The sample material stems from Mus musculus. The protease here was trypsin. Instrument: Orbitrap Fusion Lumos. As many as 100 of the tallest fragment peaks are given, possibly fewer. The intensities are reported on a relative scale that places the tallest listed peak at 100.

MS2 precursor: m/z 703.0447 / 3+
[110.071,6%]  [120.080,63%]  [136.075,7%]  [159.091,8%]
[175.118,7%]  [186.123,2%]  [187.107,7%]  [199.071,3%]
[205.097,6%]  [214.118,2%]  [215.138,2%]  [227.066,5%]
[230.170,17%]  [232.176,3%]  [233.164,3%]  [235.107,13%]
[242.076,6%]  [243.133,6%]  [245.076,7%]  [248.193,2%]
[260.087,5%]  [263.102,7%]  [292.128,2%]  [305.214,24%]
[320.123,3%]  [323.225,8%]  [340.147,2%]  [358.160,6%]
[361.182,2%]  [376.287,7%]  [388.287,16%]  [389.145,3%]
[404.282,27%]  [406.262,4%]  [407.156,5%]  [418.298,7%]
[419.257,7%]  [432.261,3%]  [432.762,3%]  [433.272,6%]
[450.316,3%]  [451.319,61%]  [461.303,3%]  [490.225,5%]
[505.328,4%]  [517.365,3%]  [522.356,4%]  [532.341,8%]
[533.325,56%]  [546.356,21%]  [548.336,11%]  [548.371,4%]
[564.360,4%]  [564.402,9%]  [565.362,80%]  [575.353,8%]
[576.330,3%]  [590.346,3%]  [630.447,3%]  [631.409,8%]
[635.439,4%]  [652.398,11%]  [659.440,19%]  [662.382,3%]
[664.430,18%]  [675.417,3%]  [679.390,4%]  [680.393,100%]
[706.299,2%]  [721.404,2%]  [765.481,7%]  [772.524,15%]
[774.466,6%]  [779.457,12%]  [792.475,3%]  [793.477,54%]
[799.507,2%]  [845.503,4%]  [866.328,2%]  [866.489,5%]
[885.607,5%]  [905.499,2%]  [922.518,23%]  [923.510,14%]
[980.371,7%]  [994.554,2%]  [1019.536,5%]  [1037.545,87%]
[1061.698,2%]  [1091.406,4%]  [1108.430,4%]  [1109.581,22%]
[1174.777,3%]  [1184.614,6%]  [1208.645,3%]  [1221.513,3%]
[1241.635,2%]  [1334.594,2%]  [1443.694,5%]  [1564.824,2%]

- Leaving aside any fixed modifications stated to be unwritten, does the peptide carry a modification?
  Yes. Mods: a TMTpro tag on the N-terminus and a TMTpro tag on K13.

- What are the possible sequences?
  [TMTpro]-VEFLEDFGSDVNK[TMTpro] [99%]

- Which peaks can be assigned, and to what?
  680.39 (b3) | 1037.55 (b6) | 565.36 (y2) | 120.08 (imm F) | 451.32 (y1) | 533.33 (b2) | 793.48 (b4) | 404.28 (b1) | 305.21 (cleaved tag) | 922.52 (b5) | 664.43 (y3) | 923.51 (y6) | 235.11 (internal DF-28) | 779.46 (y4) | 652.40 (a3) | 548.34 (y2-17) | 765.48 (a4) | 245.08 (internal ED) | 376.29 (a1) | 263.10 (internal DF) | 358.16 (internal LED) | 1184.61 (b7) | 242.08 (internal GSD-18) | 243.13 (internal LE) | 205.10 (internal FG) | 866.49 (y5) | 227.07 (internal ED-18) | 1019.54 (b6-18) | 1443.69 (b10) | 260.09 (internal GSD) | 407.16 (internal DFGS) | 505.33 (a2) | 320.12 (internal DFG) | 662.38 (b3-18) | 1241.64 (b8) | 292.13 (internal FGS) | 215.14 (internal LE-28) | 905.50 (y6-18) | 214.12 (internal VN) | 186.12 (internal VN-28)

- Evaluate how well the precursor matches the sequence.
  By calculation the m/z is 703.0450, which means an error of -0.4 ppm.

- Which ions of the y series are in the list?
  y1, y2, y3, y4, y5 and y6.

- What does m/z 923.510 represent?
  It is y6 at m/z 923.510: the last 6 residues (GSDVNK), charge 1+.

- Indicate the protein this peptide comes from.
  Pre-mRNA-processing factor 39 (Prpf39, Q8K2Z2), residues 572 to 584.